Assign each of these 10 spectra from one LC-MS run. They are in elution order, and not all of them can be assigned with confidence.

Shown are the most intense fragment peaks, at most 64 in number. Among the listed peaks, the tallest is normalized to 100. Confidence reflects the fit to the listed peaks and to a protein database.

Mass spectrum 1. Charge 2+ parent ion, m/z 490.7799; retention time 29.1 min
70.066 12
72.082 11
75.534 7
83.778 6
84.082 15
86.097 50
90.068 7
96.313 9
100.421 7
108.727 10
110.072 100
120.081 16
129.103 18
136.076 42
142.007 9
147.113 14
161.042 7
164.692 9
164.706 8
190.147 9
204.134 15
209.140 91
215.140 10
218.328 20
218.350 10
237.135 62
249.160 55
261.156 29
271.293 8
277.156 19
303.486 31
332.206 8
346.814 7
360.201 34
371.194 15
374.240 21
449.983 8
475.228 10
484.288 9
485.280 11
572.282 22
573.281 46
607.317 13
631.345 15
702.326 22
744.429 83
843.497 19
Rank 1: HVLEQLGGK
Match probability: 99%
Molecular formula: C43H73N13O13 | Precursor error: +0.2 ppm | Share of listed intensity explained: 55% | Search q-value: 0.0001 | From protein: V-type proton ATPase subunit H (VhaSFD, Q9V3J1) | Protein's organism: Drosophila melanogaster
Annotated peaks: {"110.072": "imm H", "209.140": "a2+", "744.429": "y7+", "237.135": "b2+", "86.097": "imm L/I", "261.156": "y3+", "374.240": "y4+", "843.497": "y8+", "129.103": "y1-H2O+", "631.345": "y6+", "84.082": "imm K-NH3", "371.194": "int(LEQ)", "204.134": "y2+", "147.113": "y1+", "607.317": "b5+", "72.082": "imm V", "332.206": "b3-H2O+"}

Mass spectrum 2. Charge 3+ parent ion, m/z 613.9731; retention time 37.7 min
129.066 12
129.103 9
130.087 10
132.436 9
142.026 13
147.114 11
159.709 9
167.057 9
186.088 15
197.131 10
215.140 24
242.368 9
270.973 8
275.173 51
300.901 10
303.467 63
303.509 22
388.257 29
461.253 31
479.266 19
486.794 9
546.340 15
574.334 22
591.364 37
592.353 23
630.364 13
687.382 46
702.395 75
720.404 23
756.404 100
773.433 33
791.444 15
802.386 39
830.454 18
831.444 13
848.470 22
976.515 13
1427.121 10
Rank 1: EIVHLQAGQC[+58.0055]GNQIGSK
Match probability: 90%
From protein: Tubulin beta chain (betaTub97EF, Q9VAX7) | Protein's organism: Drosophila melanogaster
Annotated peaks: {"702.395": "b6-H2O+", "773.433": "b7-H2O+", "461.253": "b4-H2O+", "215.140": "a2+", "720.404": "b6+", "592.353": "b5+", "574.334": "b5-H2O+", "848.470": "b8+", "479.266": "b4+", "830.454": "b8-H2O+", "791.444": "b7+", "976.515": "b9+", "831.444": "b8-NH3+", "147.114": "y1+", "130.087": "y1-NH3+", "129.103": "y1-H2O+"}

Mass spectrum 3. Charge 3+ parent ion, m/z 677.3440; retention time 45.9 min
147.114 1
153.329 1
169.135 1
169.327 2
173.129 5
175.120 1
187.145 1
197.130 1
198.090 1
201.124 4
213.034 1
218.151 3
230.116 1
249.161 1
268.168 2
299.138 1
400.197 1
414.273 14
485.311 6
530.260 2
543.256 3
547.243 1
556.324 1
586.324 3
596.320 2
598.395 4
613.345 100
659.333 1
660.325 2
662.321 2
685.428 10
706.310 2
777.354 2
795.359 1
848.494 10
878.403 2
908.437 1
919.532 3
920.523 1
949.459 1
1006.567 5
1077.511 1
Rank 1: VTSDGTYATQSAYSLAPVAK
Match probability: 99%
Molecular formula: C89H140N22O32 | Precursor error: +4.8 ppm | Share of listed intensity explained: 33% | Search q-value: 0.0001 | From protein: Coatomer subunit beta (betaCOP, P45437) | Protein's organism: Drosophila melanogaster
Annotated peaks: {"414.273": "y4+", "685.428": "y7+", "848.494": "y8+", "485.311": "y5+", "173.129": "a2+", "1006.567": "y10+", "201.124": "b2+", "598.395": "y6+", "218.151": "y2+", "919.532": "y9+", "268.168": "int(APV)", "706.310": "b7-H2O+", "795.359": "b8+", "147.114": "y1+"}

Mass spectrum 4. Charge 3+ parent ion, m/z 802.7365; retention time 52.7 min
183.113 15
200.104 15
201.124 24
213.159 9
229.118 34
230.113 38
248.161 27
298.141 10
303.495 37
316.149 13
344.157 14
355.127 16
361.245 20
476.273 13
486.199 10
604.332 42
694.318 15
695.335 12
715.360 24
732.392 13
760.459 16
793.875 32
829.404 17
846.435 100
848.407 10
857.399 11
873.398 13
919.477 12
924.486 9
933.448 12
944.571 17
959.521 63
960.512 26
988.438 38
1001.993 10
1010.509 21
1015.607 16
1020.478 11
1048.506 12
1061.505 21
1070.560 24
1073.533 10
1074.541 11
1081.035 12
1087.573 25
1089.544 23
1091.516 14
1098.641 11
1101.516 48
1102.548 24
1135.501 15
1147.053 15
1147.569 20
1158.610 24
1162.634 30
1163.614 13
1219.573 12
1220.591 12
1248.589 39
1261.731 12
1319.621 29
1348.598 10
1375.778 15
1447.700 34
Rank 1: LDSAGDDRSALFAQINQGADITK
Match probability: 99%
Molecular formula: C101H164N30O38 | Precursor error: +2.2 ppm | Share of listed intensity explained: 58% | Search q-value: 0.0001 | From protein: Adenylyl cyclase-associated protein (capt, Q9VPX6) | Protein's organism: Drosophila melanogaster
Annotated peaks: {"846.435": "y8+", "959.521": "y9+", "1101.516": "b11+", "604.332": "y6+", "1248.589": "b12+", "988.438": "b10+", "229.118": "b2+", "1447.700": "b14+", "1319.621": "b13+", "248.161": "y2+", "1087.573": "y10+", "201.124": "a2+", "715.360": "y7-NH3+", "1070.560": "y10-NH3+", "1158.610": "y11+", "1089.544": "y21++", "1010.509": "y19++", "361.245": "y3+", "829.404": "y8-NH3+", "1147.053": "y22++", "200.104": "int(AQ)", "316.149": "b3+", "732.392": "y7+", "476.273": "y4+", "1081.035": "y21-NH3++", "1220.591": "a12+", "1001.993": "y19-NH3++", "298.141": "b3-H2O+", "486.199": "b10-NH3++", "924.486": "y17++"}

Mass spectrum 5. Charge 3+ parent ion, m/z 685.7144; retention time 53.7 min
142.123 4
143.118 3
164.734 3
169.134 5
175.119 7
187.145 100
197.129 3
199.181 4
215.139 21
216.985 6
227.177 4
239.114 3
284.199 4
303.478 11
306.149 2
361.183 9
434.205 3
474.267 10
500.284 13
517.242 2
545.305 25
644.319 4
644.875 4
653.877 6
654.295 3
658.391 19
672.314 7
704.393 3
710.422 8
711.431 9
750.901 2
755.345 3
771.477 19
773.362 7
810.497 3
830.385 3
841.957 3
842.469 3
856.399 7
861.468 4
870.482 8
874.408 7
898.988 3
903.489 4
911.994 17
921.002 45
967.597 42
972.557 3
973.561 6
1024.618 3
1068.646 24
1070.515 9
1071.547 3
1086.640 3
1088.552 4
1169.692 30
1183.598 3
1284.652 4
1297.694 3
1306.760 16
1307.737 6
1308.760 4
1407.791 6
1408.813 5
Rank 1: TITGFQTHTTPVLLAIGER
Match probability: 99%
Molecular formula: C92H151N25O28 | Precursor error: +2.6 ppm | Share of listed intensity explained: 73% | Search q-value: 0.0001 | From protein: 26S proteasome non-ATPase regulatory subunit 2 (Rpn1, Q9VW54) | Protein's organism: Drosophila melanogaster
Annotated peaks: {"187.145": "a2+", "921.002": "y17++", "967.597": "y9+", "1169.692": "y11+", "545.305": "y5+", "1068.646": "y10+", "215.139": "b2+", "771.477": "y7+", "658.391": "y6+", "911.994": "y17-H2O++", "1306.760": "y12+", "474.267": "y4+", "361.183": "y3+", "1070.515": "b10-H2O+", "870.482": "y16++", "175.119": "y1+", "653.877": "y12++", "1407.791": "y13+", "227.177": "int(LL)", "861.468": "y16-H2O++", "199.181": "int(LL-CO)", "1088.552": "b10+", "644.875": "y12-H2O++", "1284.652": "b12+", "841.957": "y15++", "197.129": "b2-H2O+", "239.114": "int(TH)", "434.205": "int(TGFQ)", "704.393": "y13++"}
Probable second peptide in the scan: AVIIYVPIPQQK, 2+, precursor 684.92. Ions: b3+ 284.199, y4+ 500.284, y6+ 710.422, y8+ 972.557

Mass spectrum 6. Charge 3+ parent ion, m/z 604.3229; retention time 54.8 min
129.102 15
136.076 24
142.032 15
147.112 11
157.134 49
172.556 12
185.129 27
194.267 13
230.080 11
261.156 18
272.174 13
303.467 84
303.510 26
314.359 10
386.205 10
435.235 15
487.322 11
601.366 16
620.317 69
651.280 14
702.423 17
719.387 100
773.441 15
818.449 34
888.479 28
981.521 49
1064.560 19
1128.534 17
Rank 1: AIIASNIM[Oxidation]YVVGQYPR
Match probability: 99%
Molecular formula: C82H131N21O23S | Precursor error: +1.2 ppm | Share of listed intensity explained: 57% | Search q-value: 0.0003 | From protein: Exportin-1 (emb, Q9TVM2) | Protein's organism: Drosophila melanogaster
Annotated peaks: {"719.387": "y6+", "620.317": "y5+", "981.521": "y8+", "157.134": "a2+", "818.449": "y7+", "185.129": "b2+", "136.076": "imm Y", "1064.560": "y9-CH4SO+", "1128.534": "y9+", "435.235": "y3+", "272.174": "y2+", "386.205": "int(IASN)"}

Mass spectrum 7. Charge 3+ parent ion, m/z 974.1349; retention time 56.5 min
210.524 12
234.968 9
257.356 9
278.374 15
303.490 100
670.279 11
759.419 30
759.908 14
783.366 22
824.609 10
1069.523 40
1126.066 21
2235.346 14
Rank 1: STAGDTHLGGEDFDNRLVTHFVQEFK
Match probability: 60%
Annotated peaks: {"1069.523": "y18++", "759.419": "y12++", "783.366": "b8+", "1126.066": "y19++", "670.279": "b7+"}

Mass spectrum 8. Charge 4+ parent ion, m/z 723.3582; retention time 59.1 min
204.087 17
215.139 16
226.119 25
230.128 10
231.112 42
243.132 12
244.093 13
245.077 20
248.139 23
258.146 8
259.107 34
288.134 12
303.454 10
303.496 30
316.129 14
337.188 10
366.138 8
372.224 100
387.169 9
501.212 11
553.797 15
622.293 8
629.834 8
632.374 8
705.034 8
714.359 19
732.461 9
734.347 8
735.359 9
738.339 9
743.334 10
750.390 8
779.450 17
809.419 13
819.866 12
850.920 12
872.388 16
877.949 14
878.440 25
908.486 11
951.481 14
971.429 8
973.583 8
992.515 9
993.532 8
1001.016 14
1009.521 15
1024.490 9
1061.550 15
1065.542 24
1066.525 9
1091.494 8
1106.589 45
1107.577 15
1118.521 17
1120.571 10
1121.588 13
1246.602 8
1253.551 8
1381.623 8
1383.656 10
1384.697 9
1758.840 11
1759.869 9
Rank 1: QFGADEIEVFHGYYKPTEFFIPQK
Match probability: 90%
Molecular formula: C139H192N30O38 | Precursor error: +0.8 ppm | Share of listed intensity explained: 53% | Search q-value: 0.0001 | From protein: Thioredoxin reductase 1, mitochondrial (Trxr1, P91938) | Protein's organism: Drosophila melanogaster
Annotated peaks: {"372.224": "y3+", "1106.589": "y9+", "259.107": "b2-NH3+", "226.119": "int(PQ)", "1065.542": "y17++", "248.139": "a2+", "245.077": "int(DE)", "1118.521": "b10-H2O+", "779.450": "y6+", "215.139": "int(EI-CO)", "553.797": "y9++", "877.949": "y14++", "951.481": "y15++", "1001.016": "y16++", "316.129": "b3-NH3+", "244.093": "int(GAD)", "809.419": "y13++", "243.132": "int(EI)", "819.866": "b14-H2O++", "501.212": "b5-H2O+", "908.486": "y7+", "743.334": "b7-H2O+", "387.169": "b4-NH3+", "992.515": "y8-NH3+", "738.339": "b13-H2O++", "632.374": "y5+", "258.146": "y2-NH3+"}

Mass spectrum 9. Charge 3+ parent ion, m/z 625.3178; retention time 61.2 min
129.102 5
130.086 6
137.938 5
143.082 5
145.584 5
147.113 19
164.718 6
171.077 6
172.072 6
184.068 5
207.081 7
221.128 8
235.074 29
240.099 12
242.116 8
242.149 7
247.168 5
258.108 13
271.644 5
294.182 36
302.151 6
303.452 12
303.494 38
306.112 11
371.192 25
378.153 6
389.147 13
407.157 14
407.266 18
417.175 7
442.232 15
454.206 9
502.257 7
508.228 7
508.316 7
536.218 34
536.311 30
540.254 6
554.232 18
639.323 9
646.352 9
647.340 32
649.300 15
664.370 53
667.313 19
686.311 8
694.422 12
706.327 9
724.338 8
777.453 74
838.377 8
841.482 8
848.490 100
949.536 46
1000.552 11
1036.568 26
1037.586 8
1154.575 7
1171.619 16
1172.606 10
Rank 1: M[Oxidation]SATFIGNSTAIQELFK
Match probability: 65%
Next best: M[Oxidation]SATFIGNSTAIQEIFK, 35%
The I/L forms fit the peaks equally well.
Annotated peaks, assuming the first: {"848.490": "y7+", "777.453": "y6+", "664.370": "y5+", "949.536": "y8+", "294.182": "y2+", "536.218": "b5-H2O+", "647.340": "y5-NH3+", "536.311": "y4+", "235.074": "b2+", "1036.568": "y9+", "371.192": "int(IQE)", "667.313": "b6+", "147.113": "y1+", "554.232": "b5+", "407.266": "y3+", "442.232": "int(AIQE)", "649.300": "b6-H2O+", "407.157": "b4+", "389.147": "b4-H2O+", "258.108": "int(QE)", "240.099": "int(QE-H2O)", "306.112": "b3+", "646.352": "y5-H2O+", "706.327": "b7-H2O+", "242.116": "b3-CH4SO+", "724.338": "b7+", "838.377": "b8+", "207.081": "a2+", "242.149": "int(IQ)", "130.086": "y1-NH3+", "172.072": "int(GN)", "171.077": "b2-CH4SO+", "129.102": "y1-H2O+"}

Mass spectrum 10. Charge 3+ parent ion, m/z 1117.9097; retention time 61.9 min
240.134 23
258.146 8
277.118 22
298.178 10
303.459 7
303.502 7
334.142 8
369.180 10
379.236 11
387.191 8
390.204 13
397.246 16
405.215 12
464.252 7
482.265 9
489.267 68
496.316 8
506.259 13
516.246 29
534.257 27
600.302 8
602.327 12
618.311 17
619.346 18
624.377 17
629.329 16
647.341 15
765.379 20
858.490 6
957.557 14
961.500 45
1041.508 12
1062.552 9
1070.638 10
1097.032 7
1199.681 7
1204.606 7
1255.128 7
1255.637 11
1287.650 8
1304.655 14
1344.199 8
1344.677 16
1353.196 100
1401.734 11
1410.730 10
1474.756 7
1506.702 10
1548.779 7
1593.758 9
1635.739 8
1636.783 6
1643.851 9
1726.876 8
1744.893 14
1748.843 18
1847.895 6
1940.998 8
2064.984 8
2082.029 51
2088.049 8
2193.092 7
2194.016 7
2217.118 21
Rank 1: GSLFEIPVTVVQPHVLESDQNTPVFEPASSK
Match probability: 99%
Molecular formula: C151H235N37O49 | Precursor error: +1.1 ppm | Share of listed intensity explained: 73% | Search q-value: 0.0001 | From protein: Tripeptidyl-peptidase 2 (TppII, Q9V6K1) | Protein's organism: Drosophila melanogaster
Annotated peaks: {"1353.196": "y25++", "489.267": "y5+", "2082.029": "y19+", "961.500": "y9+", "516.246": "b5-H2O+", "534.257": "b5+", "240.134": "b3-H2O+", "277.118": "int(FE)", "765.379": "y7+", "1748.843": "y16+", "619.346": "a6+", "618.311": "y6+", "624.377": "int(PVTVVQ)", "629.329": "b6-H2O+", "397.246": "int(PVTV)", "1344.677": "y25-NH3++", "647.341": "b6+", "1304.655": "y12+", "390.204": "int(LFE)", "506.259": "a5+", "1041.508": "y19++", "405.215": "b4+", "1255.637": "y23++ M+1", "298.178": "int(PVT)", "1506.702": "y14+", "1062.552": "y10+", "1635.739": "y15+", "496.316": "int(PVTVV)", "2064.984": "y19-NH3+", "600.302": "y6-H2O+", "1344.199": "y25-H2O++", "258.146": "b3+", "1204.606": "y22++", "1097.032": "y20-NH3++", "1255.128": "y23++", "1847.895": "y17+"}

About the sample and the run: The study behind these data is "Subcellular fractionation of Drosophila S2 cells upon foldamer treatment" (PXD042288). The sample under study is from Drosophila melanogaster. The study examines how synthetic foldamers that mimic double-stranded DNA affect the chromatin-bound proteome, with a focus on interference with the origin recognition complex. Drosophila cells were grown with 10 µM foldamer or without foldamer for 48 h, then separated into subcellular fractions for proteomic comparison. Peptides were generated by digestion with trypsin. Acquisition details: instrument Q Exactive HF, fragmentation HCD.